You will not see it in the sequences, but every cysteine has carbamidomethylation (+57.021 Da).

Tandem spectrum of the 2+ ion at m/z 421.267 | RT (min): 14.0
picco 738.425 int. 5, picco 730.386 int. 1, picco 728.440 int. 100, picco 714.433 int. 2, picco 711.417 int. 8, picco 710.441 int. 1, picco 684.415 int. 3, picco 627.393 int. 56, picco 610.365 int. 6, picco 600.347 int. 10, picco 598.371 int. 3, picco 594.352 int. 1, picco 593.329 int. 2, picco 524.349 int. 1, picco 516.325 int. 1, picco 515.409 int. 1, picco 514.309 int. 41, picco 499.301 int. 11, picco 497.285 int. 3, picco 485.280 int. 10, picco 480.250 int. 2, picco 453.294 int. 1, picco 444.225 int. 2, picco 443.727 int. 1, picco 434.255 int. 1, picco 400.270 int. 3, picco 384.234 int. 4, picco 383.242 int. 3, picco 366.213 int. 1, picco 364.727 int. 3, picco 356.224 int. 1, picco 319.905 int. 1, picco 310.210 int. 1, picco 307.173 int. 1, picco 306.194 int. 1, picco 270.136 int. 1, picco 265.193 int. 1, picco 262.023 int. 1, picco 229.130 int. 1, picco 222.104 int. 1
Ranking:
#1 ITLNRPK - 0.99
Calculated mass: 840.5181 Da
Share of listed intensity explained: 78%
Backbone bonds with an ion: 5 of 6
Protein match: 3-hydroxyisobutyryl-CoA hydrolase (CCNA_01414, A0A0H3C7V7)
Position in protein: 18-24
Organism: Caulobacter vibrioides
Neutral mass: 840.519 Da
Identified fragments: 728.44 y6, 627.39 y5, 514.31 y4, 711.42 y6-NH3, 610.37 y5-NH3, 384.23 internal LNR, 497.29 y4-NH3, 598.37 b5, 364.73 y6^2, 400.27 y3, 383.24 y3-NH3, 310.21 b3-H2O, 710.44 y6-H2O

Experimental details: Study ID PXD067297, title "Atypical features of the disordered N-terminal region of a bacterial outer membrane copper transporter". The sample under study is from Caulobacter vibrioides NA1000. Experimental condition: strain: NA1000; medium: PYE. Proteolysis was carried out with trypsin. MS instrument: timsTOF Pro.